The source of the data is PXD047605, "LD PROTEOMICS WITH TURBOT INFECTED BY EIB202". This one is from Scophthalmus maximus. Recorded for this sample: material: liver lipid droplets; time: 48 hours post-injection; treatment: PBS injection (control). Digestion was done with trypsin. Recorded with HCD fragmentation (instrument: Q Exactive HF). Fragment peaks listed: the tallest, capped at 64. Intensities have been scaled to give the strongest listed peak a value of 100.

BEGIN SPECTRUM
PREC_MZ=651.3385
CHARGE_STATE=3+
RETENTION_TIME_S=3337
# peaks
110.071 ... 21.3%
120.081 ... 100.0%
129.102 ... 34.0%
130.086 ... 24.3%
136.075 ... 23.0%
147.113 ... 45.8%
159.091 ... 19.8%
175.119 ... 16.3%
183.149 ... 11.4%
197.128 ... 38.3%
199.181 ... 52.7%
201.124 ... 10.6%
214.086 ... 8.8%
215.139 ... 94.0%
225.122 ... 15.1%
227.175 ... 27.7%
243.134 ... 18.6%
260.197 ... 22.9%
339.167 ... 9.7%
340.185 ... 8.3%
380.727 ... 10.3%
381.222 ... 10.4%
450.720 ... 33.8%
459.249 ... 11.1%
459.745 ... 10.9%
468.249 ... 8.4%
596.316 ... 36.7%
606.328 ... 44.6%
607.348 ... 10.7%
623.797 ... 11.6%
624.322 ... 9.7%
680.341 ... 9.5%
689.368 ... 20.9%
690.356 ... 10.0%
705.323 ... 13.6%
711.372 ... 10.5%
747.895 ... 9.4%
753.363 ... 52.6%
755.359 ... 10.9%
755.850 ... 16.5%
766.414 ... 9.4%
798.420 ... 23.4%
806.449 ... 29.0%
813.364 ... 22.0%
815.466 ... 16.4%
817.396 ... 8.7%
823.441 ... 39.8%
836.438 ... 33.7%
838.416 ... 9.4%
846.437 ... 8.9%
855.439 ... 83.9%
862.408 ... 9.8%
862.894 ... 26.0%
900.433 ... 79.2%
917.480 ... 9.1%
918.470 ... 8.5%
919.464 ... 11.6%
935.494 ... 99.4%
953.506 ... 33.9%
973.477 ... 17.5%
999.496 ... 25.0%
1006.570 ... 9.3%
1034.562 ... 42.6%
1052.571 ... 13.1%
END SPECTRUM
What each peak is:
120.081  imm(F)
129.102  y1-H2O
130.086  y1-NH3
147.113  y1
215.139  a2
225.122  b2-H2O
243.134  b2
260.197  y2
339.167  b3-H2O
340.185  internal-PLE
450.720  y7++
468.249  b8-H2O++
596.316  b5-H2O
606.328  y5
689.368  y6-CH4SO
711.372  b6
747.895  y12++
753.363  y6
766.414  y13-CH4SO++
798.420  y13++
806.449  b7-H2O
823.441  y14-CH4SO++
836.438  y7-CH4SO
846.437  y14-H2O++
855.439  y14++
900.433  y7
935.494  b8-H2O
953.506  b8
999.496  y8
1034.562  b9-H2O
1052.571  b9
Peptide call: ELNTRPLEVFM[+15.9949]C[+57.0215]SVLK (99%)
Modifications: oxidation on M11 and carbamidomethylation on C12; Chemical formula: C85H142N22O26S2; Theoretical neutral mass: 1950.9907 Da; Backbone bonds with an ion: 10 of 15; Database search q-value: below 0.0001; Precursor neutral mass: 1950.994 Da; Order not shown by the fragments: E1-L2, R5-P6, L7-E8, C12-V14